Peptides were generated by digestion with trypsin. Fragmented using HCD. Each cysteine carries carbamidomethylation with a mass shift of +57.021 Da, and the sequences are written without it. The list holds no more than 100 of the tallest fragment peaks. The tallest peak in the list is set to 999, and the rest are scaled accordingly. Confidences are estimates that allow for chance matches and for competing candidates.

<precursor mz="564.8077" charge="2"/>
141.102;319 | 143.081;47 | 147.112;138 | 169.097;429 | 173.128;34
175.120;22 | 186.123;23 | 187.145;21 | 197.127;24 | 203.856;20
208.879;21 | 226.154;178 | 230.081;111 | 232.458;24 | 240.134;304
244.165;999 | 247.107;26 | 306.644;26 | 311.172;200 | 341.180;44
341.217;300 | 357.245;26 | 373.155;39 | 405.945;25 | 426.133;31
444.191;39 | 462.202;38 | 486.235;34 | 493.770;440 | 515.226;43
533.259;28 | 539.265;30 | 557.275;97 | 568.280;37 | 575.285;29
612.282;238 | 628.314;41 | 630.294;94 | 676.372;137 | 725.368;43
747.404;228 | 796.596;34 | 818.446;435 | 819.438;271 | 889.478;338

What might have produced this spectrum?
AAPAAASMTIPK
Chance of being right: 0.99

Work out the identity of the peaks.
141.102 internal AP-CO; 143.081 b2; 147.112 y1; 169.097 internal AP; 226.154 y2-H2O; 240.134 b3; 244.165 y2; 311.172 b4; 357.245 y3; 493.770 y10²⁺; 676.372 y6; 747.404 y7; 818.446 y8; 889.478 y9

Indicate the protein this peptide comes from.
Dihydrolipoamide acetyltransferase component of pyruvate dehydrogenase complex (pdhC, Q6MPR6, Bdellovibrio bacteriovorus), residues 290 to 301.

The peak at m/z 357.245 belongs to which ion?
The ion at m/z 357.245 is y3, corresponding to the last 3 residues (IPK), charge 1+.